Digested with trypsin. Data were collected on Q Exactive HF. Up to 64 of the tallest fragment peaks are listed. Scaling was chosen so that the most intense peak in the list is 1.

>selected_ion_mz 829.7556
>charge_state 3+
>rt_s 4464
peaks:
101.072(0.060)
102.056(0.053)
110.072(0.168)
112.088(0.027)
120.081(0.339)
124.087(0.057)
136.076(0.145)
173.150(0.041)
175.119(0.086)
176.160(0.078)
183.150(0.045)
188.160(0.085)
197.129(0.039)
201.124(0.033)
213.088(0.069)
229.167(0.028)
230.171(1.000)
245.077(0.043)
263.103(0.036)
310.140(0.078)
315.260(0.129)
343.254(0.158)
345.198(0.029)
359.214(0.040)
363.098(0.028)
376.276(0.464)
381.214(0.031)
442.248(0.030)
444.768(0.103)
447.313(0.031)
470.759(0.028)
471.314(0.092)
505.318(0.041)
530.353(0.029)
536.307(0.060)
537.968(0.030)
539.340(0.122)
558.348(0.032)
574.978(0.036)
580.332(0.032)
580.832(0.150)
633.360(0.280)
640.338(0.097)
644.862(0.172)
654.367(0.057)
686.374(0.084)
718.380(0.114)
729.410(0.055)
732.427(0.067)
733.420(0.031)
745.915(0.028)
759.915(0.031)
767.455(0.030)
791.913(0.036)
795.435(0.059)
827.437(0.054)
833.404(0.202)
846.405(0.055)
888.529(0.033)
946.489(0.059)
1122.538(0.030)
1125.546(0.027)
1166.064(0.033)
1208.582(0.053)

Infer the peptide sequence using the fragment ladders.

Neutral precursor mass: 2486.245 Da, from m/z 829.7556 at charge 3+.

y ions in order from the C-terminus, measured from water plus a proton (19.018):
y1 376.276: +357.258 = K(+229.16)
y2 536.307: +160.031 = C(+57.02)
y3 633.360: +97.053 = P
y4 732.427: +99.067 = V
y5 888.529: +156.102 = R
Last y -> MH+ (whole peptide): 1598.72 = unidentified residues

Stepping through the b ions from the N-terminus, beginning from a proton (1.007):
b1 343.254: +342.247 = L/I with the terminal +229.16
b2 471.314: +128.060 = Q
b3 558.348: +87.034 = S
b4 718.380: +160.032 = C(+57.02)
b5 833.404: +115.024 = D
b6 946.489: +113.085 = L/I
b8 1208.582: +262.093 = maybe D + F, or M + M; order not shown

From b 1208.582, y 888.529 and the neutral mass: 391.15 = unidentified residues

The steps fix [TMT6plex]-LQSC[Carbamidomethyl]DL[262.093 Da][391.15 Da]RVPC[Carbamidomethyl]K[TMT6plex], where a mass stands for residues that they leave open. I and L are not distinguished.

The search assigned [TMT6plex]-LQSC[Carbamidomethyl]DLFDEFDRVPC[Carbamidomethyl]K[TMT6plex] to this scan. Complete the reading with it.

262.093 = FD (calculated 262.095)
391.15 = EFD (calculated 391.138)
Peptide mass: 2486.234 Da (calculated).

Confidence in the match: firm
Marked peaks: 101.072 imm Q, 102.056 imm E, 112.088 imm R-NH3, 120.081 imm F, 230.171 tag ion, 315.260 a1, 343.254 b1, 363.098 int(SC[Carbamidomethyl]D), 376.276 y1, 444.768 y5²⁺, 471.314 b2, 530.353 a3, 536.307 y2, 558.348 b3, 633.360 y3, 640.338 y8²⁺, 718.380 b4, 732.427 y4, 833.404 b5, 888.529 y5, 946.489 b6, 1208.582 b8